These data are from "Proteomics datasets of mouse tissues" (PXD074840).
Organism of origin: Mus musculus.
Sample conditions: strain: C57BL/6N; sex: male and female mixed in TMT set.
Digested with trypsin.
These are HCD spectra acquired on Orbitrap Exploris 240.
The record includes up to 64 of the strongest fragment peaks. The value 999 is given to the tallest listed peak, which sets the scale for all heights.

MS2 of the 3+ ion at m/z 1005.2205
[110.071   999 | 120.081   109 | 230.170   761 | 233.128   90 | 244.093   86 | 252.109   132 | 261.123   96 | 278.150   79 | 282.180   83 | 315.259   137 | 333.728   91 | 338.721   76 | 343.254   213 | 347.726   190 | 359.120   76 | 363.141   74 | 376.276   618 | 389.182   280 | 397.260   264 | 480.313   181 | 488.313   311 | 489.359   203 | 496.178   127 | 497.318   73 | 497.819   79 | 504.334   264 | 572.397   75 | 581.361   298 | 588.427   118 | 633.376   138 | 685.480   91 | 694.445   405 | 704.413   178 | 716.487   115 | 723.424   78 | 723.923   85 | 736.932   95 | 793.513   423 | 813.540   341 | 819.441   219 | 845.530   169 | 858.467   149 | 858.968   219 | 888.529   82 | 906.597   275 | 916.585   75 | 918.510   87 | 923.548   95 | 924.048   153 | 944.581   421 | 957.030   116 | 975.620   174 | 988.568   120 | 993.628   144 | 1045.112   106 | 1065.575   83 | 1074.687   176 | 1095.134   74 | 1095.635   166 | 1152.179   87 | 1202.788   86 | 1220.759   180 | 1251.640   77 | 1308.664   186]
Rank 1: K[TMT6plex]LTLQMPYQLFIGGEFVDAEGAK[TMT6plex] - good; or [TMT6plex]-KLTLQMPYQLFIGGEFVDAEGAK[TMT6plex] - speculative
Molecular formula: C134[13C]8H223N29[15N]2O38S
Monoisotopic mass: 3012.6400 Da
Explained intensity: 36%
Bonds covered: 14 of 22
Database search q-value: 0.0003
From protein: Cytosolic 10-formyltetrahydrofolate dehydrogenase (Aldh1l1, Q8R0Y6)
Position in protein: 415-437
Protein's organism: Mus musculus
Observed mass: 3012.640 Da
Order not shown by the fragments: K1-T3, P7-L10, F11-I12, G14-E15, G21-A22
Peaks accounted for (top candidate):
immonium F: 120.08
cleaved tag: 230.17
internal GGE: 244.09
y1: 376.28
internal PYQ: 389.18
y3: 504.33
b3: 572.40
y4: 633.38
b4: 685.48
y5: 704.41
b10^2: 723.42
b10^2+i: 723.92
b5: 813.54
y6: 819.44
a6: 916.59
y7: 918.51
b6: 944.58
y8: 1065.58
y10: 1251.64
y11: 1308.66